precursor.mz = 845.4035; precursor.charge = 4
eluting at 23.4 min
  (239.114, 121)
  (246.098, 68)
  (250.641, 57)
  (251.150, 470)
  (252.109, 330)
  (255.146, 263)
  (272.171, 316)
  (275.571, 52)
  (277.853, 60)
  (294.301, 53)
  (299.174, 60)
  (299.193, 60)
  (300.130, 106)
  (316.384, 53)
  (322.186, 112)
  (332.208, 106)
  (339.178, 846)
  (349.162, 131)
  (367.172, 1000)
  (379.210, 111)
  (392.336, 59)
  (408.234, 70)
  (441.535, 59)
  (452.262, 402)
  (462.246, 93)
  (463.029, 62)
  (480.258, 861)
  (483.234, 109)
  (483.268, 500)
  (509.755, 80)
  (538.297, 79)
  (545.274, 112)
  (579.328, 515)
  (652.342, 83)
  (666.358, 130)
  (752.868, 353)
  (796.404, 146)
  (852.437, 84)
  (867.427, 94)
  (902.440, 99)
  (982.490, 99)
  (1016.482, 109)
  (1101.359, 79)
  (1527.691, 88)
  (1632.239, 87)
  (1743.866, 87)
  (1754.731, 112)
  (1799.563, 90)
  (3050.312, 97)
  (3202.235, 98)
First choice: TGAHLVSTHNAEENNALDEFTQWSSRPNPR, 0.90
Monoisotopic mass: 3377.5773 Da
Mass error: +2.2 ppm
Backbone bonds with an ion: 11 of 29
Measured neutral mass: 3377.585 Da
Marked peaks:
  (239.114, 121) int TH
  (246.098, 68) unassigned
  (250.641, 57) unassigned
  (251.150, 470) int HL
  (252.109, 330) int HN
  (255.146, 263) y2-NH3
  (272.171, 316) y2
  (275.571, 52) unassigned
  (277.853, 60) unassigned
  (294.301, 53) unassigned
  (299.174, 60) int NAL
  (299.193, 60) unassigned
  (300.130, 106) int NNA
  (316.384, 53) unassigned
  (322.186, 112) int AHL
  (332.208, 106) unassigned
  (339.178, 846) a4
  (349.162, 131) b4-H2O
  (367.172, 1000) b4
  (379.210, 111) int GAHL
  (392.336, 59) unassigned
  (408.234, 70) unassigned
  (441.535, 59) unassigned
  (452.262, 402) a5
  (462.246, 93) b5-H2O
  (463.029, 62) unassigned
  (480.258, 861) b5
  (483.234, 109) unassigned
  (483.268, 500) y4
  (509.755, 80) b10++
  (538.297, 79) unassigned
  (545.274, 112) b11++
  (579.328, 515) b6
  (652.342, 83) unassigned
  (666.358, 130) b7
  (752.868, 353) y12++
  (796.404, 146) y7-NH3
  (852.437, 84) unassigned
  (867.427, 94) unassigned
  (902.440, 99) y15++
  (982.490, 99) y8-NH3
  (1016.482, 109) y17++
  (1101.359, 79) unassigned
  (1527.691, 88) unassigned
  (1632.239, 87) unassigned
  (1743.866, 87) unassigned
  (1754.731, 112) unassigned
  (1799.563, 90) unassigned
  (3050.312, 97) unassigned
  (3202.235, 98) unassigned

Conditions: The peptides result from digestion with trypsin. Tandem mass spectra were obtained on Q Exactive by means of HCD fragmentation.